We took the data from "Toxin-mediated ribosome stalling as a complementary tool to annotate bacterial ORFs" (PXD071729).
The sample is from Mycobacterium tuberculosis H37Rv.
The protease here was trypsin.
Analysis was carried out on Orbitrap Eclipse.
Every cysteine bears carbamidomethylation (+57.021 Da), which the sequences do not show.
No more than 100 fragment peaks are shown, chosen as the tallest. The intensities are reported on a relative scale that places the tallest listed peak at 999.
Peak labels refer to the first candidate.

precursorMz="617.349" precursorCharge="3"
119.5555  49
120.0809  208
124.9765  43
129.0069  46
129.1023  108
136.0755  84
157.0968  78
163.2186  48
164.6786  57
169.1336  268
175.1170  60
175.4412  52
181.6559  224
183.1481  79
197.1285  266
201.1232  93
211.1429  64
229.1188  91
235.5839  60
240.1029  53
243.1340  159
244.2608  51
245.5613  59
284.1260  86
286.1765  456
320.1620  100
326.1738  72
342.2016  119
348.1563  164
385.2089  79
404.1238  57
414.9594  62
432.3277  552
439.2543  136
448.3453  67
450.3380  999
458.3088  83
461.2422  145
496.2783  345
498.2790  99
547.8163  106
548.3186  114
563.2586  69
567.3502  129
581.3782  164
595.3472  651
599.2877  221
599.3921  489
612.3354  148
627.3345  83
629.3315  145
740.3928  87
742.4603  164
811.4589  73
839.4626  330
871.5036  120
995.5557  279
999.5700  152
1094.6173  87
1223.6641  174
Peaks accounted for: 286.1765 y3 | 197.1285 b2 | 496.2783 b5 | 595.3472 b6 | 839.4626 b8 | 995.5557 b10 | 1094.6173 b11 | 1223.6641 b12 | 169.1336 a2 | 567.3502 a6 | 284.1260 int(PDA) | 326.1738 int(EPV) | 342.2016 int(EVL) | 385.2089 int(VGVE) | 439.2543 int(VLEP) | 629.3315 int(PFVGVE) | 120.0809 immonium F
Possible identities:
1) VPDALVPFVGVEVLEPVA: 90%
Modifications: none
Calculated monoisotopic mass: 1849.0237 Da
Backbone bonds with an ion: 8 of 17
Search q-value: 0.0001
From protein: Serine--tRNA ligase (serS, P9WFT7)
Species: Mycobacterium tuberculosis
Precursor neutral mass: 1849.025 Da
Residues the ladder does not order: V1-P2, D3-L5, P7-F8, V9-G10, V13-E15, P16-A18